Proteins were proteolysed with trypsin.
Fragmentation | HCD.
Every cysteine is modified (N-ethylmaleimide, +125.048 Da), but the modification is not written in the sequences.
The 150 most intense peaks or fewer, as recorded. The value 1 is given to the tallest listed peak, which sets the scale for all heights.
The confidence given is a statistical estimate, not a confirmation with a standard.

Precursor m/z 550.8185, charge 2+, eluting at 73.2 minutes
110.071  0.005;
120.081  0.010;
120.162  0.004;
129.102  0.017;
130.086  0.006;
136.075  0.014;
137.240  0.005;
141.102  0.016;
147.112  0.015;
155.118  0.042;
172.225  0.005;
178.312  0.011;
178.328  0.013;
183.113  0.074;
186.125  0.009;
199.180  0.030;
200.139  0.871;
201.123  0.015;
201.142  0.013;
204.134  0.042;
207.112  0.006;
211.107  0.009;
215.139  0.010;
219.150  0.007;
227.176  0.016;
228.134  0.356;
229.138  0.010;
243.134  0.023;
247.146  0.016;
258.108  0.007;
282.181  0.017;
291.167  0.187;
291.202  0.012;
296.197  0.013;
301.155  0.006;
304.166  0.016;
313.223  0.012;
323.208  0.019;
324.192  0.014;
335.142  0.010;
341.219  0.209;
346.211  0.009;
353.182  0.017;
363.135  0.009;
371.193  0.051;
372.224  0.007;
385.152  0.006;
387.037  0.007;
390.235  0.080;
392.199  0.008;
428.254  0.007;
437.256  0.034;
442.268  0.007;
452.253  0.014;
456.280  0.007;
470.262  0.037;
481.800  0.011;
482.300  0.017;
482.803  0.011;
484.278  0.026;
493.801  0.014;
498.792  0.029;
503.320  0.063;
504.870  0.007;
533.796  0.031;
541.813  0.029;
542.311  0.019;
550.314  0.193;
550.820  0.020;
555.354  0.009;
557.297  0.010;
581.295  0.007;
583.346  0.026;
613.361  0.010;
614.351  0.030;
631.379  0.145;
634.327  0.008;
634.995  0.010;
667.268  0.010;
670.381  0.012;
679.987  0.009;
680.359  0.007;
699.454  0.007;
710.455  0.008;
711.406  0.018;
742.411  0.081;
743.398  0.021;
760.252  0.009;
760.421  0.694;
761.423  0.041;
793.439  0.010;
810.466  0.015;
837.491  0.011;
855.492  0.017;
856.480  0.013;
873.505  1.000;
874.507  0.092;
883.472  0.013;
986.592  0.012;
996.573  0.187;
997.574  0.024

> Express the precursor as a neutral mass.
1099.622 Da, found by subtracting 1.00728 from the m/z and multiplying the difference by 2.

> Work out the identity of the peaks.
y1 +K 147.11
y2 +G 204.13
y3 +S 291.17
y4 +V 390.24
y5 +L 503.32
y6 +Q 631.38
y7 +E 760.42
y8 +I 873.51
y8++ 437.26
y9 +L 986.59
y9++ 493.80
b2 +NL 228.13
b3 +I 341.22
b4 +E 470.26
b6 +QL 711.41
b7 +V 810.47
y1-H2O 129.10
y1-NH3 130.09
y2-H2O 186.13
y4-H2O 372.22
y6-H2O 613.36
y6-NH3 614.35
y7-H2O 742.41
y7-NH3 743.40
y8-H2O 855.49
y8-NH3 856.48
y8-H2O++ 428.25
b2-NH3 211.11
b3-H2O 323.21
b3-NH3 324.19
b4-H2O 452.25
b5-NH3 581.30
b7-NH3 793.44
a2 200.14
a3 313.22
a4 442.27
parent-H2O++ 541.81
parent++ 550.82
LI-CO internal 199.18
IE-CO internal 215.14
LI internal 227.18
IE internal 243.13
EQ internal 258.11
IEQ-H2O internal 353.18
IEQ internal 371.19
LIEQ internal 484.28
a2 isotope 201.14
b2 isotope 229.14
parent-H2O++ isotope 542.31
y7 isotope 761.42
y8 isotope 874.51

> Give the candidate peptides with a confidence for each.
  NLIEQLVSGK (near certain)

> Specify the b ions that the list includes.
b2, b3, b4, b6 and b7.